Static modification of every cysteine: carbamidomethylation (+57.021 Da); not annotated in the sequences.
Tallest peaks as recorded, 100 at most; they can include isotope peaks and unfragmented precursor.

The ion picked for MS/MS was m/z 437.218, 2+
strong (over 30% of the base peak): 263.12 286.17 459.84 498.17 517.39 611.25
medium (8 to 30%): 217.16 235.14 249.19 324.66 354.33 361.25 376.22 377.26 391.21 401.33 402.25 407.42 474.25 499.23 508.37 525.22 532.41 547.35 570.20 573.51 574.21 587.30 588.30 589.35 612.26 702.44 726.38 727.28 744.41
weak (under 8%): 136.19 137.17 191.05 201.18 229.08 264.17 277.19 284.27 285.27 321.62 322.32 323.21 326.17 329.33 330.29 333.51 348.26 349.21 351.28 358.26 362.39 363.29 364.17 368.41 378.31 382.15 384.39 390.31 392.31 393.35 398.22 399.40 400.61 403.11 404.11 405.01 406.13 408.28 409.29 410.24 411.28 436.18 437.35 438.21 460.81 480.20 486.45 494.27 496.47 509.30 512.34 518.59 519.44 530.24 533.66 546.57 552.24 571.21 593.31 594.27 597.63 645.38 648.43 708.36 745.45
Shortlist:
* FDLPDMK[Label:13C(6)15N(2)]: 99%
Chemical formula: C33[13C]6H60N6[15N]2O12S
Theoretical neutral mass: 872.4193 Da
Cleavages seen: 5 of 6
Protein match: Interferon-induced, double-stranded RNA-activated protein kinase (EIF2AK2, P19525)
Location: 247-253
Protein's organism: Homo sapiens
Precursor neutral mass: 872.421 Da
Order taken from the database: M6-K7
Labelled peaks: y1-18 = 137.17, a2 = 235.14, b2 = 263.12, y2 = 286.17, a3 = 348.26, b3-18 = 358.26, b3 = 376.22, b3 iso1 = 377.26, y3 = 401.33, y4 = 498.17, y4 iso1 = 499.23, b5-18 = 570.20, b5-18 iso1 = 571.21, b5 = 588.30, y5-18 = 593.31, y5 = 611.25, y5 iso1 = 612.26, y6-18 = 708.36, y6 = 726.38, y6 iso1 = 727.28

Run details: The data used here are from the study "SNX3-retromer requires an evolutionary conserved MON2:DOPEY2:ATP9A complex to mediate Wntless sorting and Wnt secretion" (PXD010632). The sample was prepared from Homo sapiens. The sample: strain: RPE-1; material: cell lysate; extract: GFP nanotrap immunoprecipitation; silac channels: GFP (light), GFP-SNX3 (medium), GFP-SNX12 (heavy). Enzyme: trypsin. MS/MS on LTQ Orbitrap Velos, fragmentation by CID. Fragments were measured at unit resolution, so match them within 0.5 m/z.